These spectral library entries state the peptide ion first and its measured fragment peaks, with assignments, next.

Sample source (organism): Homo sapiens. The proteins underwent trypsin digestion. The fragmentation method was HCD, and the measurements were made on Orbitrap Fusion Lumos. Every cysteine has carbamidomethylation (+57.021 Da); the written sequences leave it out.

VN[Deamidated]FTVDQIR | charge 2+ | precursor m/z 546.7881
117.102	3	?
120.081	41	immonium F
129.102	3	?
136.076	5	?
158.092	4	y1-NH3
169.097	3	?
173.128	9	internal-TV-CO
175.119	20	y1
199.180	3	?
201.123	6	internal-TV
215.102	29	b2
221.129	3	?
235.108	36	internal-N[Deamidated]F-CO
244.092	4	internal-DQ
263.103	8	internal-N[Deamidated]F
271.177	4	y2-NH3
288.204	4	y2
316.163	3	?
334.176	13	a3
346.140	9	internal-N[Deamidated]FT-H2O
364.151	5	internal-N[Deamidated]FT
399.237	3	y3-NH3
416.262	32	y3
417.212	4	?
444.207	3	internal-TVDQ
445.209	6	b4-H2O
488.248	4	y8-H2O²⁺
514.263	3	y4-NH3
529.316	3	?
531.289	38	y4
560.277	7	?
630.357	40	y5
659.349	3	?
687.378	5	?
714.381	3	y6-NH3
731.405	100	y6
878.470	34	y7
975.486	7	y8-H2O
976.476	8	y8-NH3
993.499	67	y8
Estimated confidence: secure